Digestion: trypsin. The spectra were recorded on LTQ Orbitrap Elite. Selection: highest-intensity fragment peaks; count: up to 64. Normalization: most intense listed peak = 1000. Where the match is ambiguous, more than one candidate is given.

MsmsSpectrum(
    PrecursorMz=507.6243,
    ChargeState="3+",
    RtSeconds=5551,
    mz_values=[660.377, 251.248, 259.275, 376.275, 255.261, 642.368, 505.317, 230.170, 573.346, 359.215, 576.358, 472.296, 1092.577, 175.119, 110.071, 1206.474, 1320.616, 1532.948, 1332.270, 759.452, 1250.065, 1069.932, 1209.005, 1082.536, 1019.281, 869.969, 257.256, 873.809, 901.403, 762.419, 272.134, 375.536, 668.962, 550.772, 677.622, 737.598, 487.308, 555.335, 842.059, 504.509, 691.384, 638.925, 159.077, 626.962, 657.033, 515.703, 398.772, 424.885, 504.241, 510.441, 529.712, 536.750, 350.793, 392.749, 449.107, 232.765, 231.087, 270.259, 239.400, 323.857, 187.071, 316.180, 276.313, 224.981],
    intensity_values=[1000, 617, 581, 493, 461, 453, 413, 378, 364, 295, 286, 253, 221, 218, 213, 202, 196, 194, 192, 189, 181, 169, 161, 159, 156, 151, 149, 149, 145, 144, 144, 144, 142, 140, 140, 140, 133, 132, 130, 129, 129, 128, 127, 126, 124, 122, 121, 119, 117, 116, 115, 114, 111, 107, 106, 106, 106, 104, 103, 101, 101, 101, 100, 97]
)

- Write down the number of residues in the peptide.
  It has 10 residues.

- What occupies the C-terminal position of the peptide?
  Lysine (K)

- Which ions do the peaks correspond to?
  660.377 [b4], 376.275 [y1], 642.368 [b4-H2O], 505.317 [y2], 230.170 [cleaved tag], 573.346 [b3], 359.215 [b1], 576.358 [y3], 472.296 [b2], 759.452 [b5], 762.419 [y5], 487.308 [y2-H2O], 555.335 [b3-H2O], 691.384 [y4]

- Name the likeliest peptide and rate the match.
  (+229.16)-ELTSVADAEK(+229.16) (99%)

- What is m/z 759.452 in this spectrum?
  The signal at m/z 759.452 corresponds to b5, namely the first 5 residues (ELTSV), charge 1+.

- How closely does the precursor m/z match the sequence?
  theoretical_mz=507.6239; error=+0.7 ppm.